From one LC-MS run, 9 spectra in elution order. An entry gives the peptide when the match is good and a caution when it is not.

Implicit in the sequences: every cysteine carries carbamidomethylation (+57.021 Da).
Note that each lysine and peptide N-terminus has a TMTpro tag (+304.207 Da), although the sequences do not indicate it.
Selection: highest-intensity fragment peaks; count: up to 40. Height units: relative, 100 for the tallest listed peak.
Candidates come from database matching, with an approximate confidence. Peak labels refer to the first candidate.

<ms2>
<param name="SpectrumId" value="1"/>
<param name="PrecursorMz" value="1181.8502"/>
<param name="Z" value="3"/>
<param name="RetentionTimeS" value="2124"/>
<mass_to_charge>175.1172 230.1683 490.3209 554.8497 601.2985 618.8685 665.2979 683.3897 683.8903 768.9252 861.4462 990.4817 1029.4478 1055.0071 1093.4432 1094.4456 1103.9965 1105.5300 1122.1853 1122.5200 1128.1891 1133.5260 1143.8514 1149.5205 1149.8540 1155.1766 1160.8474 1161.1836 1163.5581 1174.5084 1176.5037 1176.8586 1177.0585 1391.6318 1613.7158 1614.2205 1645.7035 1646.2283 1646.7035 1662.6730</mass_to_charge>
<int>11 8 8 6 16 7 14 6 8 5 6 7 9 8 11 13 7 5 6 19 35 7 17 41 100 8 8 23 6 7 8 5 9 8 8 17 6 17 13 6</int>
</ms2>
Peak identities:
- y6-CH4SO, 601.30
- y6, 665.30
- y10 isotope, 1094.45
- y10, 1093.44
- y1, 175.12
- y10-CH4SO, 1029.45
- b17-H3PO4 2+, 1177.06
- b6 2+ isotope, 683.89
- b3 2+, 490.32
- b14-NH3 2+, 1055.01
- b5 2+, 618.87
- b13-NH3 2+, 990.48
- b6 2+, 683.39
- b11-NH3 2+, 861.45
- b9 2+, 768.93
- b15-NH3 2+, 1105.53
Best match: EKLQEEGGGSDEEETGS[Phospho]PSEDGM[Oxidation]QSAR
ID confidence: 65%
Close rivals: EKLQEEGGGS[Phospho]DEEETGSPSEDGM[Oxidation]QSAR (prob. 15%); EKLQEEGGGSDEEET[Phospho]GSPSEDGM[Oxidation]QSAR (prob. 10%)
The peaks do not settle the modification site.

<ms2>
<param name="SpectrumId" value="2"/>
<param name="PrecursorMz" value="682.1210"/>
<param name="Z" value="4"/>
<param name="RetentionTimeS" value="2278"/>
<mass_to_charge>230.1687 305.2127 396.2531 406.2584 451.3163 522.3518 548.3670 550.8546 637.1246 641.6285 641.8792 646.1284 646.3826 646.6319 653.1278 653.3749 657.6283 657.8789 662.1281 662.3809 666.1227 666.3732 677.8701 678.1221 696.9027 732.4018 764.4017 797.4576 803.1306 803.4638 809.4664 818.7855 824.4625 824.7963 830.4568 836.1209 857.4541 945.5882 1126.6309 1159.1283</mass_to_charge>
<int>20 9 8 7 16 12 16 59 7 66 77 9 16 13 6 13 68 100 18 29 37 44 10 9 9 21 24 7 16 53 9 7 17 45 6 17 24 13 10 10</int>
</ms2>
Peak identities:
- p-H3PO4 4+ isotope, 657.88
- p-H3PO4 4+, 657.63
- y7 2+, 550.85
- p-CH4SO 4+ isotope, 666.37
- p-CH4SO 4+, 666.12
- b9-H3PO4 2+, 764.40
- y1, 451.32
- y2, 548.37
- y12 3+, 653.37
- p-NH3 4+, 677.87
- intact tag, 305.21
- p-NH3 4+ isotope, 678.12
- y4 2+, 396.25
- b1, 406.26
Best match: TNTM[Oxidation]NGSKS[Phospho]PVISRPK
ID confidence: 60%
Close rivals: TNT[Phospho]M[Oxidation]NGSKSPVISRPK (prob. 15%); TNTM[Oxidation]NGS[Phospho]KSPVISRPK (prob. 15%)
The peaks do not settle the modification site.

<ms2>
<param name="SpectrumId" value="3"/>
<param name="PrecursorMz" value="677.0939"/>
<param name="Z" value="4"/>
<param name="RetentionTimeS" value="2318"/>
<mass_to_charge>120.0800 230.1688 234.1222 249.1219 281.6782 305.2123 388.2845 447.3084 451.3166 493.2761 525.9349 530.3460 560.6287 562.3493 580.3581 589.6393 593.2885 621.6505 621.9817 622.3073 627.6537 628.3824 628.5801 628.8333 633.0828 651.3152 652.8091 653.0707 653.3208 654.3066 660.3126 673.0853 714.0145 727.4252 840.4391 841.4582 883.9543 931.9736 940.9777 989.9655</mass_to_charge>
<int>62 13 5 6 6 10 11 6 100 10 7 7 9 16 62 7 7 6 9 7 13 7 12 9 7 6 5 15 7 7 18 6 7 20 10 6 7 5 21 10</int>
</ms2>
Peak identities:
- y1, 451.32
- F immonium, 120.08
- y2, 580.36
- b12-H3PO4 2+, 940.98
- y3, 727.43
- b12 3+, 660.31
- y2-H2O, 562.35
- b10-H3PO4 2+, 840.44
- intact tag, 305.21
- b12 2+, 989.97
- b10 3+, 593.29
- b4-H3PO4 2+, 530.35
- b11-H3PO4 2+, 883.95
- b8 3+, 525.93
- b2 2+, 447.31
- y2-H2O 2+, 281.68
Best match: RKPS[Phospho]TSDDSDSNFEK
ID confidence: 80%
Close rivals: RKPSTSDDS[Phospho]DSNFEK (prob. 10%); RKPSTS[Phospho]DDSDSNFEK (prob. 10%)
The peaks do not settle the modification site.

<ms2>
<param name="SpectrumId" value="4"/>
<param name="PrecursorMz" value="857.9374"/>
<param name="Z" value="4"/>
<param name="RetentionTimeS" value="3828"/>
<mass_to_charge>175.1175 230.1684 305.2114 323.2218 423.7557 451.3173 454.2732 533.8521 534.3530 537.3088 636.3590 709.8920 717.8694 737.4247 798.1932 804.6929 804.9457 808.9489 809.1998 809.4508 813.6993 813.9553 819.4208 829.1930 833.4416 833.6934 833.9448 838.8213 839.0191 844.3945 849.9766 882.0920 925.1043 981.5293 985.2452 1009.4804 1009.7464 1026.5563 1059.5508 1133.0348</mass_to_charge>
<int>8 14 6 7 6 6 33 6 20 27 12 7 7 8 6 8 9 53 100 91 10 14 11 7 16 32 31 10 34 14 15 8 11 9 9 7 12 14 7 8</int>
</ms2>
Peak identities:
- y8 2+, 454.27
- p-H3PO4 4+ isotope, 833.69
- p-H3PO4 4+ 2nd isotope, 833.94
- y10-H3PO4 2+, 537.31
- p-H3PO4 4+, 833.44
- b15 2+, 849.98
- y12-H3PO4 2+, 636.36
- b13 2+, 737.42
- y1, 175.12
- intact tag, 305.21
- b6 2+, 423.76
Best match: AATAARPPAPPPAPQPPS[Phospho]PTPS[Phospho]PPRPTLAR
ID confidence: 55%

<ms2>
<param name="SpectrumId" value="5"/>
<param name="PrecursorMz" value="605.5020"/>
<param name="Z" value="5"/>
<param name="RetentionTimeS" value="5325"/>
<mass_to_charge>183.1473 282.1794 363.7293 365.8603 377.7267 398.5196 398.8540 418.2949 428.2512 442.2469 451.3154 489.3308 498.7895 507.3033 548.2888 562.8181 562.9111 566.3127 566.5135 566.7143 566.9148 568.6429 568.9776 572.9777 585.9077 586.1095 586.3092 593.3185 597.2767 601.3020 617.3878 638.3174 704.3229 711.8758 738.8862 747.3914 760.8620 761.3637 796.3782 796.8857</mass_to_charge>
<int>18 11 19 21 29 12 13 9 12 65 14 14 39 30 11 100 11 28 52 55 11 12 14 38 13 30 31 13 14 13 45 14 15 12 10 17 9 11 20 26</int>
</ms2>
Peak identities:
- b8 2+, 562.82
- b6 2+, 442.25
- b4, 617.39
- b7 2+, 498.79
- p-H3PO4 5+ 2nd isotope, 586.31
- p-H3PO4 5+ isotope, 586.11
- b5 2+, 377.73
- y14-H3PO4 2+ isotope, 796.89
- y14-H3PO4 2+, 796.38
- y12-H3PO4 2+, 704.32
- y10-H3PO4 2+, 597.28
- b2, 489.33
- p-H3PO4 5+, 585.91
- y13-H3PO4 2+ isotope, 761.36
- PLA internal, 282.18
- y13-H3PO4 2+, 760.86
- b1, 418.29
Best match: LAAGHELQPLAIVDQRPSS[Phospho]RASS[Phospho]R
ID confidence: 15%
Close rivals: LAAGHELQPLAIVDQRPSSRAS[Phospho]S[Phospho]R (prob. 15%); LAAGHELQPLAIVDQRPSS[Phospho]RAS[Phospho]SR (prob. 15%); LAAGHELQPLAIVDQRPS[Phospho]SRASS[Phospho]R (prob. 15%)
The peaks do not settle the modification site.

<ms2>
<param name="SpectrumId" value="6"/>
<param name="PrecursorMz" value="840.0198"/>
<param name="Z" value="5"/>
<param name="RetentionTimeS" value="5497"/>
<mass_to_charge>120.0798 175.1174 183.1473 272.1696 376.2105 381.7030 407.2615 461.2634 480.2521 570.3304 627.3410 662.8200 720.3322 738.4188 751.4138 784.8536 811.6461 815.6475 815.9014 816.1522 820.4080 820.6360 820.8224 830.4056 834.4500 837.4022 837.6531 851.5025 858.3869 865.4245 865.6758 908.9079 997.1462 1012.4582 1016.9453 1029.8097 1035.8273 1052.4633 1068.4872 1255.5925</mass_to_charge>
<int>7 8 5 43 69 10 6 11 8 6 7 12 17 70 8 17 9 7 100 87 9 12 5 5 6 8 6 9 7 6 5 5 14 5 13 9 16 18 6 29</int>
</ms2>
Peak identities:
- y8, 738.42
- b2-H3PO4, 461.26
- y9, 851.50
- y1, 175.12
- y6, 570.33
- b6, 1012.46
Best match: SS[Phospho]PQLDPLRKS[Phospho]PTM[Oxidation]EQAVQTASAHLPAPAAVGR
ID confidence: 25%
Close rivals: SS[Phospho]PQLDPLRKSPTM[Oxidation]EQAVQTAS[Phospho]AHLPAPAAVGR (prob. 15%)
The peaks do not settle the modification site.

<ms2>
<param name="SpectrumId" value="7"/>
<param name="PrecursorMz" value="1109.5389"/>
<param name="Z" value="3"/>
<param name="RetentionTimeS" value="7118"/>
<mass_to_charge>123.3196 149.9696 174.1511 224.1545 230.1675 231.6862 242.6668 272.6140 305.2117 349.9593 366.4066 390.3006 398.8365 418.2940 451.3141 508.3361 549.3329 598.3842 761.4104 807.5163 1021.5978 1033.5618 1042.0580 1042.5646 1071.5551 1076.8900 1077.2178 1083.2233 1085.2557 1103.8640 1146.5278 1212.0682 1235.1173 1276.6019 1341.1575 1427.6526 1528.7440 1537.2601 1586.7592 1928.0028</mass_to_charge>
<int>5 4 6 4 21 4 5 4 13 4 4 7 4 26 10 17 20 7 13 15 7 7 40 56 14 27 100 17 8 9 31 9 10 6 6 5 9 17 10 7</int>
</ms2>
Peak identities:
- p-H3PO4 3+ isotope, 1077.22
- y17 2+ isotope, 1042.56
- y17 2+, 1042.06
- b8-H3PO4, 1146.53
- p-H3PO4 3+, 1076.89
- b1, 418.29
- b2, 549.33
- y2, 508.34
- y5, 807.52
- intact tag, 305.21
- b4, 761.41
- y1, 451.31
- p-NH3 3+, 1103.86
- a1, 390.30
Best match: IMPDSNDS[Phospho]PPAEREPGEVVDSLVGK
ID confidence: 80%
Close rivals: IMPDS[Phospho]NDSPPAEREPGEVVDSLVGK (prob. 10%)
The peaks do not settle the modification site.

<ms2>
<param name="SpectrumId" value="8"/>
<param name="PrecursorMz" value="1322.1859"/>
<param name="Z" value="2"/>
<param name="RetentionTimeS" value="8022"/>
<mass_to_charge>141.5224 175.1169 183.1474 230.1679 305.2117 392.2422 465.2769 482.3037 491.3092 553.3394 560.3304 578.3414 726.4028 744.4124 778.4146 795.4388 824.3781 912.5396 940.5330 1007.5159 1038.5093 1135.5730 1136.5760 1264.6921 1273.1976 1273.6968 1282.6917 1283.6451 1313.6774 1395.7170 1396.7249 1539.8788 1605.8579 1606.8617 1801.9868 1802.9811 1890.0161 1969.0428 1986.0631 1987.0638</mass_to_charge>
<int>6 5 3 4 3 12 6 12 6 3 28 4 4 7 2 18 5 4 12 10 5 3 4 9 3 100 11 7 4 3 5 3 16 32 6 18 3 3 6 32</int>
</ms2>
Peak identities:
- b3-H3PO4, 560.33
- y7, 795.44
- y14, 1605.86
- b7-H3PO4, 940.53
- y4, 482.30
- b1, 392.24
- y9, 1007.52
- b5-H3PO4, 744.41
- y18, 1986.06
- b2, 491.31
- y4-NH3, 465.28
- y16, 1801.99
- y12 isotope, 1396.72
- b7, 1038.51
- b5-H2O, 824.38
- y1, 175.12
- p-NH3 2+, 1313.68
- y12, 1395.72
- p-H3PO4 2+, 1273.20
- y5, 553.34
- intact tag, 305.21
- y18-NH3, 1969.04
- y7-NH3, 778.41
Best match: SVS[Phospho]PSPVPLLFQPDQNAPPIR
ID confidence: 95%
Precursor error: -8.4 ppm
Bond coverage: 11 of 20

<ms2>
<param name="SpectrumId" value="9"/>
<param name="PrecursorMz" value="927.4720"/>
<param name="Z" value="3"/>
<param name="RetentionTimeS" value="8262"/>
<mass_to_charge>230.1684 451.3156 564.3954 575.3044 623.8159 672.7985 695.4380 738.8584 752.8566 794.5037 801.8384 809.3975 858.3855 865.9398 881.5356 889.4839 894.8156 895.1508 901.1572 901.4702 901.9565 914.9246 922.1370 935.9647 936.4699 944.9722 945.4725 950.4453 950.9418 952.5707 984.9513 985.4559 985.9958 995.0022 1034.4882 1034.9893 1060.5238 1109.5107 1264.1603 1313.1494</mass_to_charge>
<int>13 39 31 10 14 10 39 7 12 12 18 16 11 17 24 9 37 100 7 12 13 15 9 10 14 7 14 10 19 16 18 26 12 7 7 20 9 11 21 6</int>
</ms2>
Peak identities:
- p-H3PO4 3+ isotope, 895.15
- y3, 695.44
- y1, 451.32
- p-H3PO4 3+, 894.82
- y2, 564.40
- b15-NH3 2+, 985.46
- y5, 881.54
- b16-NH3 2+, 1034.99
- b14 2+ isotope, 950.94
- b15-H2O 2+, 984.95
- b11 2+, 801.84
- b13-H3PO4 2+, 865.94
- y6, 952.57
- b12-H3PO4 2+, 809.40
- b13 2+, 914.92
- b9-H3PO4 2+, 623.82
- b15-H3PO4 2+ isotope, 945.47
- b11-H3PO4 2+, 752.86
- y4, 794.50
- b12 2+, 858.39
- b3-H3PO4, 575.30
- b9 2+, 672.80
- b14 2+, 950.45
- b16-H2O 2+, 1034.49
- b15-H3PO4 2+, 944.97
Best match: S[Phospho]NSGRELTDEEILASVMIK
ID confidence: 45%
Close rivals: SNS[Phospho]GRELTDEEILASVMIK (prob. 40%); SNSGRELT[Phospho]DEEILASVMIK (prob. 10%)
The peaks do not settle the modification site.

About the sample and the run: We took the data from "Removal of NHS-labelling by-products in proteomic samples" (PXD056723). Species listed for the study: Homo sapiens and Bos taurus. Sample details: strain: Expi293; material: cell line tryptic peptides; treatment: pooled quench conditions; extract: phosphopeptide enriched (Zr IMAC); pooled channels: Tris, hydroxylamine, methylamine quench. Proteins were cut into peptides with trypsin. MS/MS on Orbitrap Ascend, fragmentation by HCD.